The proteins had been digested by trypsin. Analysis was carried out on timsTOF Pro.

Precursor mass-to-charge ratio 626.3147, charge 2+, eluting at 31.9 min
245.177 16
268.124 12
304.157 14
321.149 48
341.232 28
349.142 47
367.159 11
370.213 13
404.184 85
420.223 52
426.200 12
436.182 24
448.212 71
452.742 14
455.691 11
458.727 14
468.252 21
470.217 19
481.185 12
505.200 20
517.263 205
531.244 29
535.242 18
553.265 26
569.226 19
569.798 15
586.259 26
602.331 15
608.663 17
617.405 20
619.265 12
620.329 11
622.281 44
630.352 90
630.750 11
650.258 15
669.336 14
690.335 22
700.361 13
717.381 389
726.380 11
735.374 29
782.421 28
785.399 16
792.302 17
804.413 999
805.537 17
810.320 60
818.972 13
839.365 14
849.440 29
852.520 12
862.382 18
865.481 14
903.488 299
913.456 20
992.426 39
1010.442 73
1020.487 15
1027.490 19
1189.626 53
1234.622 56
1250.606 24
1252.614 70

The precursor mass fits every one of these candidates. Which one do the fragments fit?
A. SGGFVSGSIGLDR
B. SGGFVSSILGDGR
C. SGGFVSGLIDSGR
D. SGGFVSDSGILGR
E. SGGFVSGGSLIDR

B, peptide SGGFVSSILGDGR. A count of matched b and y ions gives 5 for A, 11 for B, 6 for C, 6 for D and 5 for E.

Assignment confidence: 99%
Fragment annotation: y_4 = 404.18 | y_5 = 517.26 | y_6 = 630.35 | y_7 = 717.38 | y_8 = 804.41 | y_9 = 903.49 | b_4 = 349.14 | b_5 = 448.21 | b_6 = 535.24 | b_7 = 622.28 | b_8 = 735.37 | b_11 = 1020.49 | y_7-17 = 700.36